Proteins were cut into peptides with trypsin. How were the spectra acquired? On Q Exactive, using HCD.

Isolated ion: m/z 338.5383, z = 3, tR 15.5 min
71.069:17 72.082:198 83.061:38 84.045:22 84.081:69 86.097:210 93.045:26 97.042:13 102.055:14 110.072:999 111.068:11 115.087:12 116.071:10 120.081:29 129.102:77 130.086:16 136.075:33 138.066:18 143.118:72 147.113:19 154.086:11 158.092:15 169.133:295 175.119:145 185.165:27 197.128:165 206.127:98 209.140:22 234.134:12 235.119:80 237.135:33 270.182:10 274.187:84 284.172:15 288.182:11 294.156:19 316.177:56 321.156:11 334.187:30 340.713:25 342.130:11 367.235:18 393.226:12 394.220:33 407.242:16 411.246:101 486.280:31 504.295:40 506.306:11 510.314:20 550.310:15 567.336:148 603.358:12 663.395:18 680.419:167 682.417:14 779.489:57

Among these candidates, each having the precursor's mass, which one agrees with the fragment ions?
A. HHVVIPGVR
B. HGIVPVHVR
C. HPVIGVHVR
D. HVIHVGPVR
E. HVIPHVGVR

C (HPVIGVHVR). Matched fragment ions of the b and y series: 4 for A, 8 for B, 14 for C, 3 for D and 5 for E.

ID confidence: firm
Ion assignments:
m/z 72.082: immonium V
m/z 86.097: immonium L/I
m/z 110.072: immonium H
m/z 158.092: y1-NH3
m/z 169.133: PV-CO internal
m/z 175.119: y1
m/z 197.128: PV internal
m/z 206.127: y3(2+)
m/z 209.140: VH-CO internal
m/z 235.119: b2
m/z 237.135: VH internal
m/z 270.182: VIG internal
m/z 274.187: y2
m/z 284.172: y5(2+)
m/z 294.156: GVH internal
m/z 316.177: b3-H2O
m/z 334.187: b3
m/z 340.713: y6(2+)
m/z 367.235: PVIG internal
m/z 393.226: GVHV internal
m/z 394.220: y3-NH3
m/z 407.242: IGVH internal
m/z 411.246: y3
m/z 486.280: b5-H2O
m/z 504.295: b5
m/z 510.314: y4
m/z 550.310: y5-NH3
m/z 567.336: y5
m/z 603.358: b6
m/z 663.395: y6-NH3
m/z 680.419: y6
m/z 779.489: y7